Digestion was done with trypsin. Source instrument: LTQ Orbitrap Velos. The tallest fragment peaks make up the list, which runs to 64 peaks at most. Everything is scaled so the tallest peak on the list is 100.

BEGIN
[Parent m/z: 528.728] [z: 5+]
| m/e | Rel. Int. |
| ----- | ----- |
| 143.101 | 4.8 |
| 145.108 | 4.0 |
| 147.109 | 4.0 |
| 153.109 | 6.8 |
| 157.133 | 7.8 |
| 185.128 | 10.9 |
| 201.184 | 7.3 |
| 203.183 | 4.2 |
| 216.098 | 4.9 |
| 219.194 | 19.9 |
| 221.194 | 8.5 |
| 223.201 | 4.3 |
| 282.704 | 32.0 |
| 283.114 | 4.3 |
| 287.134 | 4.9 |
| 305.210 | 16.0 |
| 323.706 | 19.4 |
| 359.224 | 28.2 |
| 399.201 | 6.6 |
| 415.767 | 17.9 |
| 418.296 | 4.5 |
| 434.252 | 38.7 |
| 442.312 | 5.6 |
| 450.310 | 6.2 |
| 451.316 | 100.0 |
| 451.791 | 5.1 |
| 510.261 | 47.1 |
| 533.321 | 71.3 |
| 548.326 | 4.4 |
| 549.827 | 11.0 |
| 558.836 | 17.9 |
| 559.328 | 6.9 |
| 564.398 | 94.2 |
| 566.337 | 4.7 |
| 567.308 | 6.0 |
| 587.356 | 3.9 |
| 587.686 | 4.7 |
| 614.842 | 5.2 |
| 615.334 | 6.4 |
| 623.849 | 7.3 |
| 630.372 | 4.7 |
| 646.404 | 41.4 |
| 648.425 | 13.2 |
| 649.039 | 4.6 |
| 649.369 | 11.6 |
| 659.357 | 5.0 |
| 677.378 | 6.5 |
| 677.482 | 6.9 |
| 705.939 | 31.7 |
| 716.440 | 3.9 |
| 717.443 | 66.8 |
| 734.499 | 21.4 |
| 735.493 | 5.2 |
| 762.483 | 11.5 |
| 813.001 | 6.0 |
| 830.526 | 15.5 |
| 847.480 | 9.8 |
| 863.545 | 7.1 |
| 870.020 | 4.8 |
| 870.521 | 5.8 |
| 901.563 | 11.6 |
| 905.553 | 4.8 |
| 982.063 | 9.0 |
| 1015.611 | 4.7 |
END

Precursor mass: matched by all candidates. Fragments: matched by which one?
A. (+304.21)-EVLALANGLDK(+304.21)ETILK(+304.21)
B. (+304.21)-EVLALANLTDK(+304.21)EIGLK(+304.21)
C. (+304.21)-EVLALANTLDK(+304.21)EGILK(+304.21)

Chosen: C ((+304.21)-EVLALANTLDK(+304.21)EGILK(+304.21)). Number of matched b and y ions: 15 for A, 17 for B and 20 for C.

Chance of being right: 99%
Annotation: 157.133 is internal LA-28; 185.128 is internal LA; 216.098 is internal NT; 282.704 is y2^2+; 287.134 is internal ANT; 305.210 is intact tag; 434.252 is b1; 451.316 is y1; 533.321 is b2; 564.398 is y2; 646.404 is b3; 648.425 is y6^2+; 677.378 is internal DK(+304.21)E; 677.482 is y3; 705.939 is y7^2+; 717.443 is b4; 734.499 is y4; 762.483 is y8^2+; 813.001 is y9^2+; 830.526 is b5; 863.545 is y5; 870.020 is y10^2+; 870.521 is y10^2+ M+1; 901.563 is b6; 905.553 is y11^2+; 982.063 is b13^2+; 1015.611 is b7